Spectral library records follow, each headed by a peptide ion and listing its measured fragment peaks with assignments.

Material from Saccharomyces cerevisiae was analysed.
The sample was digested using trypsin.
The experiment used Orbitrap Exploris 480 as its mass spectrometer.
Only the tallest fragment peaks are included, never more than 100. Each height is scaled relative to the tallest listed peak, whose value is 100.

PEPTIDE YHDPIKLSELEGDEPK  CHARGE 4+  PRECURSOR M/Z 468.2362
645.3330|100%
244.1656|75% y(2)+
102.0549|65% immonium E
545.2549|63% y(5)+
301.1295|45% b(2)+
414.2456|42%
416.1556|38% b(3)+
129.1023|37% y(1)-H2O+
251.1024|29%
626.2893|26% b(5)+
674.2956|24% y(6)+
355.1976|22% y(3)-H2O+
656.2845|21% y(6)-H2O+
657.4269|21%
175.1191|21%
201.1231|20%
147.1128|18% y(1)+
120.0807|17%
552.3035|16%
613.3105|16%
136.0757|16% immonium Y
542.2784|15% b(9)++
207.6268|14%
616.8257|13%
173.0912|13%
416.2446|13%
226.1565|13% y(2)-H2O+
273.1343|12% y(5)++
643.3197|11%
171.1127|10%
622.3153|9%
544.3437|9%
450.2351|9%
143.1176|9%
166.0608|9%
488.2333|8% y(4)+
612.8046|8%
533.2704|8% b(9)-H2O++
145.0971|8%
754.3847|8% b(6)+
234.1448|7%
110.0710|7% immonium H
765.3667|7%
253.0921|7%
317.1927|7%
373.2071|7% y(3)+
195.1126|7%
169.0975|7%
378.1401|7%
130.0858|7% y(1)-NH3+
213.0971|7%
130.0502|7%
671.3691|7%
458.2580|7% KLSE internal
187.1074|7% y(3)++
508.7842|7%
127.0499|6%
215.1382|6%
513.2123|6% b(4)+
425.2341|6% b(7)-H2O++
217.0819|6%
544.8249|6%
218.1492|6%
731.4248|6%
463.7568|6%
807.4688|6%
159.0917|6%
279.0980|6%
300.1562|6% LEG internal
341.2176|5%
715.3916|5%
284.1006|5%
598.3015|5% a(5)+
588.3481|5%
714.3901|5%
459.2463|5%
173.0549|5%
141.1020|5%
865.4276|5%
229.1178|5%
575.3062|5%
599.3226|5%
693.4246|4%
528.2764|4%
601.2999|4%
406.2106|4%
440.2531|4%
477.7559|4% b(8)++
312.1539|4%
504.7668|4%
141.0661|4%
173.1283|4%
729.3662|4%
578.7950|4%
920.5347|4%
101.0707|4%
228.1356|4%
256.1307|4%
187.0711|4%
527.3325|4%
Match probability: 0.99

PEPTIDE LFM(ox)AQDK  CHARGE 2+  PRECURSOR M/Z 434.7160
120.0807|100% immonium F
416.8598|49%
426.1934|47%
393.1911|46%
175.1188|40%
608.2682|36% y(5)+
110.0711|34%
129.1020|34% y(1)-H2O+
755.3369|31% y(6)+
147.1125|29% y(1)+
265.6281|29%
233.1647|29% a(2)+
544.2723|27% y(5)-CH4SO+
597.2676|26%
691.3381|26% y(6)-CH4SO+
234.1456|26%
214.0860|26%
461.2348|24% y(4)+
197.1292|20%
710.3526|20%
596.2674|18%
530.2529|18%
305.6244|17%
468.2275|15%
321.1761|15%
402.7220|13%
797.3891|12%
467.2265|12%
173.1285|11%
417.1927|11%
296.6186|11%
210.9510|11%
322.6510|10%
306.1588|10%
130.0866|10% y(1)-NH3+
338.1826|10%
124.0395|9%
261.1607|9% b(2)+
256.6253|9%
721.3726|9%
644.2946|9%
448.2336|8%
262.1398|8% y(2)+
563.2550|8%
425.6991|7%
378.1743|7% y(6)++
476.2264|7%
579.2554|7%
112.0879|7%
574.3323|7%
305.1333|7%
657.3717|6%
231.1125|6%
489.2762|6%
573.3310|6%
229.0936|6%
416.2533|6%
131.0816|6%
183.1112|6%
158.0925|6%
102.0550|5%
694.2862|5%
643.3122|5%
431.2040|5%
627.2544|5%
664.3225|5%
101.0716|5% immonium Q
136.0760|5%
385.2069|5%
159.0763|5%
373.1697|5% y(3)-NH3+
246.1808|5%
225.0971|5%
286.1888|5%
216.1373|5%
314.1364|5%
626.3403|4%
338.9966|4%
203.1186|4%
331.1565|4%
176.6984|4%
116.4438|4%
Match probability: 0.98